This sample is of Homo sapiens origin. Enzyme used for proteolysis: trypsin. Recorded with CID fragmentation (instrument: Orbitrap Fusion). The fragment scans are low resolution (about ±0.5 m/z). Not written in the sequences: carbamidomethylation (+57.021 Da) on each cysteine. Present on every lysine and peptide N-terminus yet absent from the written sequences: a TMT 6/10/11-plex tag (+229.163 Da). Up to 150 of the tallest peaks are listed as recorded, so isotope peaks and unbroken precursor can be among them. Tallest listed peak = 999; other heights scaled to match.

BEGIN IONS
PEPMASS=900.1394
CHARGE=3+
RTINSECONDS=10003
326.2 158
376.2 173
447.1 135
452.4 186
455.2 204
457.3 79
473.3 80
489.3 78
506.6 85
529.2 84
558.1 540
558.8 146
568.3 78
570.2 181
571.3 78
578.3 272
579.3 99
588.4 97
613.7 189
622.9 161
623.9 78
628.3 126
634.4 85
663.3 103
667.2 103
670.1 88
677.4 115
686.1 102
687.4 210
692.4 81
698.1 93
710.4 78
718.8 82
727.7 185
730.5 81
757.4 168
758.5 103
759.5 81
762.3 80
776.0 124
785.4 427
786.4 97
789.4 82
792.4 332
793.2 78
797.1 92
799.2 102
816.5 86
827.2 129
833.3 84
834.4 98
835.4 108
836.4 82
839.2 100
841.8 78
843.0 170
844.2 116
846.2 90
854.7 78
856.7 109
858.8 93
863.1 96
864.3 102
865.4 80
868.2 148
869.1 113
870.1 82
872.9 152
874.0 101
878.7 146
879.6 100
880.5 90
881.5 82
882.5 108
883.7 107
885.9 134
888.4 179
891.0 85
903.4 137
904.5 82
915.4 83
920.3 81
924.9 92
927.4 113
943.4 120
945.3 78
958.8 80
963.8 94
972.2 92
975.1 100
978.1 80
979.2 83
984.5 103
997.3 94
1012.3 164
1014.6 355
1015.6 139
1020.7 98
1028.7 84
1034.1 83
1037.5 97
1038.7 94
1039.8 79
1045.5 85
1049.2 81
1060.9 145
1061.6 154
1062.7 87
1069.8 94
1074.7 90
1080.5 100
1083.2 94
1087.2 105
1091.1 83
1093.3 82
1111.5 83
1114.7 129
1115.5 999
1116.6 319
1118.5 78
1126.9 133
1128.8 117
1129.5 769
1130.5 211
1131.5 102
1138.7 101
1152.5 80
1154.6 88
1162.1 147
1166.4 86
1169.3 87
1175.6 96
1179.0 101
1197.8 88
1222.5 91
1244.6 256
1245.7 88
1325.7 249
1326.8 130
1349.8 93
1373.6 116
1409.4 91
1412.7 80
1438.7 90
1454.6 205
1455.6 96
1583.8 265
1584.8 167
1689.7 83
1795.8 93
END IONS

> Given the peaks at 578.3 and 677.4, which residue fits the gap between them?
The spacing comes out at 99.1. That corresponds to valine (V), residue mass 99.1.

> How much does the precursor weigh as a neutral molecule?
2697.396 Da; that is (m/z − 1.00728) times 3.

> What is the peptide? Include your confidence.
- VVTVEWADPVEEPDPEVMAK, probability 99%

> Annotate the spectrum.
y1 (376.2), y3 (578.3), y4 (677.4), y6 (903.4), y8 (1115.5), y8++ (558.1), y9 (1244.6), y10 (1373.6), y10++ (687.4), y12++ (785.4), y13++ (843.0), b3 (529.2), b4 (628.3), b5 (757.4), b6 (943.4), b7 (1014.6), b8 (1129.5), b10 (1325.7), b10++ (663.3), b12 (1583.8), b12++ (792.4), b14 (1795.8), b19++ (1162.1), y5-NH3 (789.4), b8-H2O (1111.5), b11 or y11-H2O (1454.6), y3 iso1 (579.3), b5 iso1 (758.5), y6 iso1 (904.5), b7 iso1 (1015.6), y8 iso1 (1116.6), b8 iso1 (1130.5), y9 iso1 (1245.7), b10 iso1 (1326.8), b12 iso1 (1584.8)

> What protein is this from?
Heterogeneous nuclear ribonucleoprotein R (HNRNPR, O43390), residues 320 to 339.